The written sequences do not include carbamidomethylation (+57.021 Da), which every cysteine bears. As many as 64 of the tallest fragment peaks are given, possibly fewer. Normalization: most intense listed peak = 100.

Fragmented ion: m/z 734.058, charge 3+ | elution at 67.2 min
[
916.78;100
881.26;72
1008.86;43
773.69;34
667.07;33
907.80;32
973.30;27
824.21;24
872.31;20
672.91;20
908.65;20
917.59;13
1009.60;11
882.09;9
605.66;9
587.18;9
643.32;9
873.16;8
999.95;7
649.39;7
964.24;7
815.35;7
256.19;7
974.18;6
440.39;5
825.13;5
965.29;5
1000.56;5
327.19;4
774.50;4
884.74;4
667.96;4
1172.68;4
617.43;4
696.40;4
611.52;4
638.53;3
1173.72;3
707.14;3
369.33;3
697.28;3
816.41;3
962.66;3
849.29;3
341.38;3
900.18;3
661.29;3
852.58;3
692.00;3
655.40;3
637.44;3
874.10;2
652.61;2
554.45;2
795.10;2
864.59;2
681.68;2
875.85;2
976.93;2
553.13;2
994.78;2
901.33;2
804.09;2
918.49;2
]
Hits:
#1 AIAIANTVNCPLFVVHVM[Oxidation]SK (prob. 0.98)
Modifications: oxidation on M18
Formula: C98H162N26O27S2
Taxon: Gallus gallus
Measured neutral mass: 2199.152 Da
Marked peaks:
- 256.19: b3
- 369.33: b4
- 440.39: b5
- 587.18: y10(2+)
- 605.66: y16-18(3+) or y16-17(3+)
- 617.43: y5
- 637.44: b7-18
- 655.40: b7
- 667.07: y11(2+)
- 672.91: y18(3+)
- 773.69: y13(2+)
- 824.21: y14(2+)
- 872.31: y15-18(2+) or y15-17(2+)
- 881.26: y15(2+)
- 916.78: y16(2+)
- 962.66: y8
- 973.30: y17(2+)
- 1008.86: y18(2+)
- 1172.68: y10
- 1173.72: y10 isotope

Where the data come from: The sample is from Gallus gallus. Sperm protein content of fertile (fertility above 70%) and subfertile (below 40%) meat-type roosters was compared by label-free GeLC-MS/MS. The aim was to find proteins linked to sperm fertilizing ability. Sample details: material: spermatozoa. The peptides result from digestion with trypsin. Instrument of acquisition: LTQ Orbitrap Velos. Fragment m/z values are accurate only to about 0.5.